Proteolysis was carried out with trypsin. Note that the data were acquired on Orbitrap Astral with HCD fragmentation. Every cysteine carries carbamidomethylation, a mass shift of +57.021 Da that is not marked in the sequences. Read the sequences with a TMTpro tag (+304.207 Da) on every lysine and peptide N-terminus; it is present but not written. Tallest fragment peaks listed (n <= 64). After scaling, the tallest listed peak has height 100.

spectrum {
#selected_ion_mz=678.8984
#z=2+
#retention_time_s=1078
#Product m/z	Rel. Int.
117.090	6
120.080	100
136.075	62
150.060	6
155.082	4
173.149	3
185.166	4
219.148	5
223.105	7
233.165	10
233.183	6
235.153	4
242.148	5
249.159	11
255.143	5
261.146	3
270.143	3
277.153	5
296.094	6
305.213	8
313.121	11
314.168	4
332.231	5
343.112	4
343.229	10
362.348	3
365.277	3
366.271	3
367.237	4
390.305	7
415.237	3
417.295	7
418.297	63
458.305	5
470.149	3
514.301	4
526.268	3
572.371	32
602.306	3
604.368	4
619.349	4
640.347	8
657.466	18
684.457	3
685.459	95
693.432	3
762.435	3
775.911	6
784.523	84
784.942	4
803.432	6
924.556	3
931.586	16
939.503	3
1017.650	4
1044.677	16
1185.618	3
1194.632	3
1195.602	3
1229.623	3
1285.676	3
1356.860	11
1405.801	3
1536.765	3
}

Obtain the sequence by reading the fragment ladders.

Since the precursor at m/z 678.8984 has charge 2+, its neutral mass is 1355.782 Da.

From the C-terminus, the y series, with water plus one proton (19.018) as its origin:
y1 150.060: +131.042 = M
y2 313.121: +163.061 = Y
y ion 939.503: +626.382 = an unresolved gap
Gap from the last y ion to MH+: 417.29 = L/I with the terminal +304.21

Series: b; read from: N-terminus; start: a proton (1.007):
b1 418.297: +417.290 = L/I with the terminal +304.21
b3 572.371: +154.074 = possibly G + P (order not shown)
b4 685.459: +113.088 = L/I
b5 784.523: +99.064 = V
b6 931.586: +147.063 = F
b7 1044.677: +113.091 = L/I
Last b -> MH+ - H2O (whole peptide): 294.10 = possibly F + M(+15.99), or M + Y (order not shown)

That gives L[154.074]LVFLYM; these steps do not settle the rest. Each L may be isoleucine.

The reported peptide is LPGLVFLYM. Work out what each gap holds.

PG weighs 154.074, for the gap of 154.074.
The peptide's calculated mass is 1355.785 Da.

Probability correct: 99%
Assigned peaks:
120.080 immonium F
136.075 immonium Y
150.060 y1
155.082 internal-PG
249.159 internal-LY-CO
277.153 internal-LY
305.213 tag ion
313.121 y2
390.305 a1
418.297 b1
514.301 internal-PGLVF
572.371 b3
685.459 b4
784.523 b5
931.586 b6
939.503 y8
1044.677 b7